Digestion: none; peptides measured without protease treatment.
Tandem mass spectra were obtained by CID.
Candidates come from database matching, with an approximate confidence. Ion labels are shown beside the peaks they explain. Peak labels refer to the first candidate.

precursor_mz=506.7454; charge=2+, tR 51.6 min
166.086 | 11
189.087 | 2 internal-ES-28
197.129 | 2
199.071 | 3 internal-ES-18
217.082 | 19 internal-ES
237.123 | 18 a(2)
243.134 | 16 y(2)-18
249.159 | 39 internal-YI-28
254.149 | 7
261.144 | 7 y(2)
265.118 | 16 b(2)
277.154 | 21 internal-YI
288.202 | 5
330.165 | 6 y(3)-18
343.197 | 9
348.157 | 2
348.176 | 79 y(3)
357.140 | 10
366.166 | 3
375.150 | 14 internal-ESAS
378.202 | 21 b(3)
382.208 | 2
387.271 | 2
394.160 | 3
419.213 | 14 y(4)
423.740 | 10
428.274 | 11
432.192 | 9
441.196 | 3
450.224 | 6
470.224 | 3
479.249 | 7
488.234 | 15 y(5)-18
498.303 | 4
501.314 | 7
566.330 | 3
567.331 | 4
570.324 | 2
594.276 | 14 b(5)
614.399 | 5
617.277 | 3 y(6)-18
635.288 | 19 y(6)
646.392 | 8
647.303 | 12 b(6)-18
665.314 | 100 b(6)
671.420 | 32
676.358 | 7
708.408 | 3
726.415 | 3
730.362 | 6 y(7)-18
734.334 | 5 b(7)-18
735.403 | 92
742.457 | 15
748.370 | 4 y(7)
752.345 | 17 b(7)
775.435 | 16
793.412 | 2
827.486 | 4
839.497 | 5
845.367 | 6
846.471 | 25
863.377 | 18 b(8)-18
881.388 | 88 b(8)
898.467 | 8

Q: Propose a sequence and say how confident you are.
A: {"TYIESASEL": 0.99}
Likely interfering peptide: GTIAGLNVLR [z=2] - 288.202: y(2), 343.197: b(4), 387.271: y(3), 501.314: y(4), 614.399: y(5), 671.420: y(6), 726.415: b(8), 742.457: y(7), 839.497: b(9)